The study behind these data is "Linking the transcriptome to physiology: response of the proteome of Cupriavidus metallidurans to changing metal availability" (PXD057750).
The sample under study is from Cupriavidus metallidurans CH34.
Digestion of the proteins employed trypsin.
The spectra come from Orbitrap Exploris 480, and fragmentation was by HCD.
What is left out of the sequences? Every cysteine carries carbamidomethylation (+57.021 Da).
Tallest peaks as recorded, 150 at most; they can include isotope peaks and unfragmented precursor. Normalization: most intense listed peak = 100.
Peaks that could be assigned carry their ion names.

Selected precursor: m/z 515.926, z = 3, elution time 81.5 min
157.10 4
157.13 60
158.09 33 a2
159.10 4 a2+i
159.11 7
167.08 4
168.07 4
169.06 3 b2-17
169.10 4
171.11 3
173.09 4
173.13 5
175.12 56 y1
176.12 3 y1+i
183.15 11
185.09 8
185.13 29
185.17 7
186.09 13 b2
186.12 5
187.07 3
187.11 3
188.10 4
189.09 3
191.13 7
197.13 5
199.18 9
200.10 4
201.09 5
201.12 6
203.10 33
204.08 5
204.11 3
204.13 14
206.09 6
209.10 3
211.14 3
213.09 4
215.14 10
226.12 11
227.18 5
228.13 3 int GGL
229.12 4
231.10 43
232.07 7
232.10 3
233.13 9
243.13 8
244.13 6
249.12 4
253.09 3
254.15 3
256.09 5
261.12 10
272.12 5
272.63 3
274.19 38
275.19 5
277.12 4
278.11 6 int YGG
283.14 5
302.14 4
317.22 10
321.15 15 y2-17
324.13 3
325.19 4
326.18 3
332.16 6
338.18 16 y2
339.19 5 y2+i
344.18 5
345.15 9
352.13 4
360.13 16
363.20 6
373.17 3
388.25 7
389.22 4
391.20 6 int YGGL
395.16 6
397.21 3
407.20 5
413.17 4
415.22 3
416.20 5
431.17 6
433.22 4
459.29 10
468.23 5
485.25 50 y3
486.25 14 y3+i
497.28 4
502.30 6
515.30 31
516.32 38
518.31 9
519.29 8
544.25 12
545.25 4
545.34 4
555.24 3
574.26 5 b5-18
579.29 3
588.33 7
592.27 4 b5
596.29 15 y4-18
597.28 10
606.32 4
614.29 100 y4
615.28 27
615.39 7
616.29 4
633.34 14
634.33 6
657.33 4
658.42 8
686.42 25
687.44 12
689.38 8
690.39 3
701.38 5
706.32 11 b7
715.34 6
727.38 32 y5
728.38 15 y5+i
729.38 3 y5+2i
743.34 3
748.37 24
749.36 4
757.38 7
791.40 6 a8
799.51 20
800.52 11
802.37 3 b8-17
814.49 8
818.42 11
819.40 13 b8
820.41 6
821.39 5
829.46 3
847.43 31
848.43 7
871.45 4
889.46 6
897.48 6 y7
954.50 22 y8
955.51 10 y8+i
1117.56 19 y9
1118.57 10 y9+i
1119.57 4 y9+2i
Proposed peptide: NADKYGGLIEFYR - confident, 99%
Molecular formula: C71H104N18O21; Theoretical neutral mass: 1544.7623 Da; Matched intensity: 33%; Backbone bonds with an ion: 10 of 12; Organism: Cupriavidus metallidurans
Probable co-eluting peptide: TEIALIDVR (2+), giving 231.10 = b2, 274.19 = y2, 344.18 = b3, 415.22 = b4, 502.30 = y4, 686.42 = y6, 799.51 = y7